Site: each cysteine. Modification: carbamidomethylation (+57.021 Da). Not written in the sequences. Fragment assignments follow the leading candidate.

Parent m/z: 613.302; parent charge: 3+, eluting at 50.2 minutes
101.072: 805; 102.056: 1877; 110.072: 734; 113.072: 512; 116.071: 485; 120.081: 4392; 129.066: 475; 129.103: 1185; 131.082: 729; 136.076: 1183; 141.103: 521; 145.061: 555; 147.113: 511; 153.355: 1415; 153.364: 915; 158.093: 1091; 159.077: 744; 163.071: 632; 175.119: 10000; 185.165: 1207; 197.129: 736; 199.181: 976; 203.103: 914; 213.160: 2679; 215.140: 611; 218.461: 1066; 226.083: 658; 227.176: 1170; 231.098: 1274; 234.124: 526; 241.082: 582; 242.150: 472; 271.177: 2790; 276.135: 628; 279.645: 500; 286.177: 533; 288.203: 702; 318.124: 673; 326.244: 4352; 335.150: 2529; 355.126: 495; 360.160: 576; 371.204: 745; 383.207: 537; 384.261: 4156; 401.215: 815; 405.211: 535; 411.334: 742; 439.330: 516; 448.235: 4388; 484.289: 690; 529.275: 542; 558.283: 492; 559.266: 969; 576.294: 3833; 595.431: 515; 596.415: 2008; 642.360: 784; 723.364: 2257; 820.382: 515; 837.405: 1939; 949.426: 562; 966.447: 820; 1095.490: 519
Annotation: 175.119 [y(1)] | 335.150 [y(2)] | 448.235 [y(3)] | 576.294 [y(4)] | 723.364 [y(5)] | 837.405 [y(6)] | 966.447 [y(7)] | 1095.490 [y(8)] | 159.077 [b(2)] | 401.215 [b(3)] | 529.275 [b(4)] | 642.360 [b(5)] | 158.093 [y(1)-NH3] | 318.124 [y(2)-NH3] | 558.283 [y(4)-H2O] | 559.266 [y(4)-NH3] | 820.382 [y(6)-NH3] | 949.426 [y(7)-NH3] | 383.207 [b(3)-H2O] | 131.082 [a(2)] | 197.129 [int. IT-H2O] | 203.103 [int. TE-CO] | 215.140 [int. IT] | 231.098 [int. TE] | 242.150 [int. QI] | 276.135 [int. FQ] | 371.204 [int. K(+114.04)Q] | 484.289 [int. K(+114.04)QI] | 101.072 [immonium Q] | 102.056 [immonium E] | 120.081 [immonium F]
Interpretation: GTK(+114.04)QITEENFQLCR
Confidence: secure
Modified residues: a diglycine remnant of ubiquitin on K3; Elemental formula: C76H124N24O27S; Calculated mass: 1836.8788 Da; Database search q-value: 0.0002; Species: Homo sapiens; Observed mass: 1836.884 Da; Order taken from the database: G1-T2

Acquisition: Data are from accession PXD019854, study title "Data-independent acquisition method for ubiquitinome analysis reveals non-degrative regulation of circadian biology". Origin (species): Homo sapiens. Sample conditions: strain: U2OS; material: cells; treatment: MG132 (proteasome inhibitor); dose: 10 µM; time: 4 h; medium: DMEM with 10% fetal bovine serum; extract: diGly (K-ε-GG) antibody enrichment; fraction: pool P1. Enzyme: trypsin. Recorded with HCD fragmentation (instrument: Q Exactive).